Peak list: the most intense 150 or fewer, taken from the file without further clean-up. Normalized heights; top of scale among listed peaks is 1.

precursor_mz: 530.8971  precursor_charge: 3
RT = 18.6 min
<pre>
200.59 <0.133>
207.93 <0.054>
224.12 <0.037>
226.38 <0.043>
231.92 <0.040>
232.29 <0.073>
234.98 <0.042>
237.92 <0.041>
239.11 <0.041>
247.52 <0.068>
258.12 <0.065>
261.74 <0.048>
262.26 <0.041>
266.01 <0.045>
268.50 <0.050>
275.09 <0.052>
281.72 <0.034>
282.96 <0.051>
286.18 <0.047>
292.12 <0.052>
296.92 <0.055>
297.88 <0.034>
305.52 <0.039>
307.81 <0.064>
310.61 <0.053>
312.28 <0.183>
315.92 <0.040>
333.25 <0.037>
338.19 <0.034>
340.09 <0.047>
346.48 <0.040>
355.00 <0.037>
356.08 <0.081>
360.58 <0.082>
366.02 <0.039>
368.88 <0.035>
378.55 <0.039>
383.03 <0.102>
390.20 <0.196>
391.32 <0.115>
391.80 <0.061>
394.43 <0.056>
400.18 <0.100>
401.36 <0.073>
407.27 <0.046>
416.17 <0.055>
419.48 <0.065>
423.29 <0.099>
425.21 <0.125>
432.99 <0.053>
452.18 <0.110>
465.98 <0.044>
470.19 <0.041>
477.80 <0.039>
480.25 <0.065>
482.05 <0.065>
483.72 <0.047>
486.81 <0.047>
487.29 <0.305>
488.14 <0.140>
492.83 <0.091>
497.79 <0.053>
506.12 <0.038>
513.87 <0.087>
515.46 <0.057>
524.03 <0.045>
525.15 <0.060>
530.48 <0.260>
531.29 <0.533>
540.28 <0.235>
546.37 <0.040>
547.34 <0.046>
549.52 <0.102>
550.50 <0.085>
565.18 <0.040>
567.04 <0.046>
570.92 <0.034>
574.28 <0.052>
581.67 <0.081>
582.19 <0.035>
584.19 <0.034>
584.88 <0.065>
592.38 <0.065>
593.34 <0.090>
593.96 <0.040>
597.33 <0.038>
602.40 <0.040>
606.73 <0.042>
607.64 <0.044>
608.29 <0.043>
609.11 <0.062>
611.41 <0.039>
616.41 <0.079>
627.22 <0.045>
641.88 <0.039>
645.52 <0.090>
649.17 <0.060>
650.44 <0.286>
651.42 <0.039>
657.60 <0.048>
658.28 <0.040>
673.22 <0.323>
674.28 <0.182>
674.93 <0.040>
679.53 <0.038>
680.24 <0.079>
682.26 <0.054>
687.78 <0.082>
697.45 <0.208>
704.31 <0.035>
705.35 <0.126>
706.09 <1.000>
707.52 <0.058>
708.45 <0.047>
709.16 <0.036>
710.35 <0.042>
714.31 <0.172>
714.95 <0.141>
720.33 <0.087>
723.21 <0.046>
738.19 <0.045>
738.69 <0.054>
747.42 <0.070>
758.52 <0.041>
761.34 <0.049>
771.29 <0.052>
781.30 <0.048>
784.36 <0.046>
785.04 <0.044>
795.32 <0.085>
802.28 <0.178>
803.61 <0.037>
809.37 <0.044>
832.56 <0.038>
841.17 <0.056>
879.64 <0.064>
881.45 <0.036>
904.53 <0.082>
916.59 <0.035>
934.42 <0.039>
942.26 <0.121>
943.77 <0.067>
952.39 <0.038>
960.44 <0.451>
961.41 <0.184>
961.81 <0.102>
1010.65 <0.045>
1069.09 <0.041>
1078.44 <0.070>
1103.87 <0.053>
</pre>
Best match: YQDSHGTEGESPQR
ID confidence: very high, 99%
Next best: none close
Elemental formula: C64H95N21O27; Theoretical neutral mass: 1589.6706 Da; Intensity explained: 24%; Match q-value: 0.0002; Precursor neutral mass: 1589.669 Da; Residues whose order the peaks leave open: D3-S4, G9-E10, P12-R14
Marked peaks: 200.59 y3++; 292.12 b2+; 400.18 y3+; 452.18 y8++; 487.29 y4+; 540.28 y10-H2O++; 549.52 y10++; 650.44 y12++; 673.22 y6+; 674.28 y6+ iso1; 705.35 y13-H2O++; 714.31 y13++; 802.28 y7+; 960.44 y9+; 961.41 y9+ iso1

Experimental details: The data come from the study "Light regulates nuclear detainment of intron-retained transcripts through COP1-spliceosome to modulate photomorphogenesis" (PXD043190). Sample: Arabidopsis thaliana. The sample: genotype: DCS6 overexpression (YFP tag); treatment: immunoprecipitation bait DCS6 (YFP tag). Proteolysis: trypsin. Peptides were fragmented with HCD and the spectra were recorded on Orbitrap Fusion. Low-resolution MS/MS; allow 0.5 m/z on fragment masses.